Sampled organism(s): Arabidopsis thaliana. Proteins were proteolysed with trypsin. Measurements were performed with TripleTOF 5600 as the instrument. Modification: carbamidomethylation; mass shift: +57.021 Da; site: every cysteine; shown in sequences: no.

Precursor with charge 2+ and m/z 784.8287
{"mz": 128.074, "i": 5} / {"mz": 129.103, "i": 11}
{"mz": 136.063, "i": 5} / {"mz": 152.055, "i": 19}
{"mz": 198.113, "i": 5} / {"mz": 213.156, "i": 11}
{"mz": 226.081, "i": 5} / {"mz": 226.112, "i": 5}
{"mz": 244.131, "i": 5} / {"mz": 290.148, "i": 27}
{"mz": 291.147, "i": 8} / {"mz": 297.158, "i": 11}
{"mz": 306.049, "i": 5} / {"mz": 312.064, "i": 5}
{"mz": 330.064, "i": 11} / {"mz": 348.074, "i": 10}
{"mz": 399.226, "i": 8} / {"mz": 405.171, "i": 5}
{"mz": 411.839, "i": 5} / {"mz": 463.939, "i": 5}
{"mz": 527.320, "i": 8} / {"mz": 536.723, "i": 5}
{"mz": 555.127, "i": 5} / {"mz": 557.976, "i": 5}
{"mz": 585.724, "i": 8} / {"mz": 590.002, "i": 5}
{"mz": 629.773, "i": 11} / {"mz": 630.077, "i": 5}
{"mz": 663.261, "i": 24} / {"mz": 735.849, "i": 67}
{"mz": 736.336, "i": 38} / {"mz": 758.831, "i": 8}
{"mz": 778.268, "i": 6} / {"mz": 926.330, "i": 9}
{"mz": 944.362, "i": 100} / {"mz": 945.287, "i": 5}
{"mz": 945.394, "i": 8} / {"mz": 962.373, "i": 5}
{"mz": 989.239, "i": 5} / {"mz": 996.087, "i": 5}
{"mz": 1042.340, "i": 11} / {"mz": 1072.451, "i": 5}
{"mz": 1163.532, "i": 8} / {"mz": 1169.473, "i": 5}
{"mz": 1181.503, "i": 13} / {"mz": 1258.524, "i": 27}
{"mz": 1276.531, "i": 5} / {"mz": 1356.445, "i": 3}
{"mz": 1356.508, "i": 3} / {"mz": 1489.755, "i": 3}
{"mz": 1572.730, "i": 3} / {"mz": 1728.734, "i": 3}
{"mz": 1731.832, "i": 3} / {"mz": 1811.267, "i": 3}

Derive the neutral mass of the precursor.
The neutral mass is 1567.643 Da, from (m/z − 1.00728) × 2.

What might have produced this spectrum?
VIADKPS[Phospho]DEEDDR - secure

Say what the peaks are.
213.156 -> b2, 244.131 -> internal-DK, 290.148 -> y2, 399.226 -> b4, 405.171 -> y3, 527.320 -> b5, 536.723 -> y9-H3PO4^2, 585.724 -> y9^2, 629.773 -> y11-H3PO4^2, 663.261 -> y5, 735.849 -> p-H3PO4^2, 944.362 -> y8-H3PO4, 945.287 -> y7, 1042.340 -> y8, 1072.451 -> y9-H3PO4, 1258.524 -> y11-H3PO4, 1356.508 -> y11

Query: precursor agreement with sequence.
Compared with the calculated m/z (784.8274), the error amounts to +1.6 ppm.

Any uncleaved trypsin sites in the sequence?
No.